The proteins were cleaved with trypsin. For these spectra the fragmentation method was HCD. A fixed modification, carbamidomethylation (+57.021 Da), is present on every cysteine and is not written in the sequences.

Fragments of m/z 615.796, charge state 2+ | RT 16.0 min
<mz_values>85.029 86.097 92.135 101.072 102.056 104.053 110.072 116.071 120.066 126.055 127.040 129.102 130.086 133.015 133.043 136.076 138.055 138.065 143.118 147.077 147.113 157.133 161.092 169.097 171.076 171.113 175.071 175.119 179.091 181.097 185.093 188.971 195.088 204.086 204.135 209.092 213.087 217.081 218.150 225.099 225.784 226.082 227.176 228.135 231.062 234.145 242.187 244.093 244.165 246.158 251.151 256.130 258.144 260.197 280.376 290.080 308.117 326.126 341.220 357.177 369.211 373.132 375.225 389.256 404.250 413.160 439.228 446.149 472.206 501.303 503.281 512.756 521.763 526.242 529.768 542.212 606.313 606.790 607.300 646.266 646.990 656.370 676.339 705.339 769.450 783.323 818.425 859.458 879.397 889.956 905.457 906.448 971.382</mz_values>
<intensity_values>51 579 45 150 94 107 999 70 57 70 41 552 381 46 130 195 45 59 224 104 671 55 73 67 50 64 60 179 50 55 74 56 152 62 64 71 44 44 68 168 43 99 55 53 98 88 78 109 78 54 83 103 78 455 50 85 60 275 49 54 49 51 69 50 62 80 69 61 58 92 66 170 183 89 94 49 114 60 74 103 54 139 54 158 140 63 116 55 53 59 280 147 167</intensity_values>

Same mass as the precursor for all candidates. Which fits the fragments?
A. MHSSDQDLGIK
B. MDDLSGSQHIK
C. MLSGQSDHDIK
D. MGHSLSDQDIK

Candidate D: MGHSLSDQDIK. Per candidate, the matched b and y ions number 3 for A, 3 for B, 4 for C and 12 for D.

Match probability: 0.99
Peak identities: 86.097: immonium L/I, 101.072: immonium Q, 104.053: immonium M, 110.072: immonium H, 129.102: y1-H2O, 130.086: y1-NH3, 147.113: y1, 195.088: GH internal, 225.099: HS internal, 242.187: y2-H2O, 244.093: DQ internal, 260.197: y2, 308.117: b3-H2O, 326.126: b3, 357.177: QDI internal, 375.225: y3, 413.160: b4, 446.149: SDQD internal, 472.206: DQDI internal, 503.281: y4, 512.756: y9-H2O 2+, 521.763: y9 2+, 526.242: b5, 606.790: p-H2O 2+, 705.339: y6, 818.425: y7, 905.457: y8, 971.382: b9